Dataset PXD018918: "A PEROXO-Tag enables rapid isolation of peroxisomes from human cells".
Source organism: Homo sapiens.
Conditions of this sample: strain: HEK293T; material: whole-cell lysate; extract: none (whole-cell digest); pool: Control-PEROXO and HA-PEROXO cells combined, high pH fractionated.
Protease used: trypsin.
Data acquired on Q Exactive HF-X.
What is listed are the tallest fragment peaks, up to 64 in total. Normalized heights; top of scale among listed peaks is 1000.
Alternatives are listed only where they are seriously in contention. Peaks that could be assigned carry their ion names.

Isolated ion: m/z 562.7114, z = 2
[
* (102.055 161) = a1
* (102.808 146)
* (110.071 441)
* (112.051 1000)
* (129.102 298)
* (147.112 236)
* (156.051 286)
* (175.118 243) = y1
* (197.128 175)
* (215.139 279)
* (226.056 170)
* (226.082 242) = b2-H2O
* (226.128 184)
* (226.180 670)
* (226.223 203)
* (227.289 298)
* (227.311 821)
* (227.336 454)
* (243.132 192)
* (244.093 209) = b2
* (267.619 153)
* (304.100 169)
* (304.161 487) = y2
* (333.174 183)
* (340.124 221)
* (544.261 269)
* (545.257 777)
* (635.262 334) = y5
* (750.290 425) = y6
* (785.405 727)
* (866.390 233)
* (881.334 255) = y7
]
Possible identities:
* ENMDTDDER (99%)
Mods: none
Precursor error: -0.5 ppm
Matched intensity: 22%
Backbone bonds with an ion: 5 of 8
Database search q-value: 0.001
Taxon: Homo sapiens
Precursor neutral mass: 1123.408 Da
Order taken from the database: E1-N2, T5-D7